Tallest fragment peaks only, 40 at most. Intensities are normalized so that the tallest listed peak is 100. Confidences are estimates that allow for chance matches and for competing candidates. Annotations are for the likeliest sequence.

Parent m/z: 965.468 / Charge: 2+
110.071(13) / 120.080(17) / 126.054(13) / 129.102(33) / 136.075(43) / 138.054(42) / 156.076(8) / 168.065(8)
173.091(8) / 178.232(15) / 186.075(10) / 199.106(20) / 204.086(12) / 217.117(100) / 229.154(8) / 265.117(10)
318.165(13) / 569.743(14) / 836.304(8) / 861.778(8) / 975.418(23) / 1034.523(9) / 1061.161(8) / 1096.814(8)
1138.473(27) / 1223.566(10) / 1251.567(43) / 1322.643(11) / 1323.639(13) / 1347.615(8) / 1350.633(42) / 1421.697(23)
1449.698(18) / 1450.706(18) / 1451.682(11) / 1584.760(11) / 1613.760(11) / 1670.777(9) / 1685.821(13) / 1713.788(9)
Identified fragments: [(136.075, "imm(Y)"), (199.106, "y2-H2O+"), (217.117, "y2+"), (265.117, "YT internal"), (318.165, "y3+"), (569.743, "b9++"), (975.418, "b8+"), (1138.473, "b9+"), (1223.566, "a10+"), (1251.567, "b10+"), (1322.643, "a11+"), (1323.639, "a11+ 13C"), (1350.633, "b11+"), (1421.697, "a12+"), (1449.698, "b12+"), (1450.706, "b12+ 13C")]
Candidates, best first:
- DNEMRVTEYLVVYTPT	fairly confident
Modified residues: none; Theoretical neutral mass: 1928.9190 Da; Cleavages seen: 7 of 15; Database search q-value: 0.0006; Protein match: Tenascin (TNC, P24821); Location: 644-659; Species: Homo sapiens; Precursor neutral mass: 1928.921 Da

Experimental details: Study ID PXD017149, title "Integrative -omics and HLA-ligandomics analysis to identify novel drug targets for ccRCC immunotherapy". Organism of origin: Homo sapiens. Sample details: material: tumor tissue; clinical group: clear cell renal cell carcinoma; extract: HLA class II peptides (Tü39 and L243 immunoprecipitation). The peptides were not produced by a protease digestion step. Acquired on LTQ Orbitrap with HCD.